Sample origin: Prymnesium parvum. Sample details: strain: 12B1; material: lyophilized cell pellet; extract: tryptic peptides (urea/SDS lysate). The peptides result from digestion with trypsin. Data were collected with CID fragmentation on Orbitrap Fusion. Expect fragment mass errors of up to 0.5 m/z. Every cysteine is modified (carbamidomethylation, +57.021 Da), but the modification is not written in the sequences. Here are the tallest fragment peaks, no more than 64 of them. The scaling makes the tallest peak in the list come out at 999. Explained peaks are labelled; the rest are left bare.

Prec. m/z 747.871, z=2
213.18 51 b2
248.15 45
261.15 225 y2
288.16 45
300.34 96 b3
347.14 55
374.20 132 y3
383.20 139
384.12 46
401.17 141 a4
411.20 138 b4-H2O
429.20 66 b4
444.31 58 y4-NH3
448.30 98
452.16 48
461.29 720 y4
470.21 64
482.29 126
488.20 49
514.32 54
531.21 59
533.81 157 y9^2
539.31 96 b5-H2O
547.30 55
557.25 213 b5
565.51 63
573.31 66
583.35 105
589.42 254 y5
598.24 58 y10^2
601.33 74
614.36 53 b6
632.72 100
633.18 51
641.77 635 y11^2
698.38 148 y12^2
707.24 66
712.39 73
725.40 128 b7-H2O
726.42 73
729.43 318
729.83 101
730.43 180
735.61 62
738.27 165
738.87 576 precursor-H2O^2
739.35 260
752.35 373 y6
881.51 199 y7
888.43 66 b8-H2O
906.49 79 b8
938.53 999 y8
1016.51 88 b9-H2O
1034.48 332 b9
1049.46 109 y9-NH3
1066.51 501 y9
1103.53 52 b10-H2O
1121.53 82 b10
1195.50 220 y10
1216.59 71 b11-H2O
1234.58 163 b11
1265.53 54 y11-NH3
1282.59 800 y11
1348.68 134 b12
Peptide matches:
- VLSEQGEYQSLNK (0.99)
Formula: C64H103N17O24
Theoretical neutral mass: 1493.7362 Da
Taxon: Prymnesium parvum
Observed mass: 1493.727 Da
Residues whose order the peaks leave open: none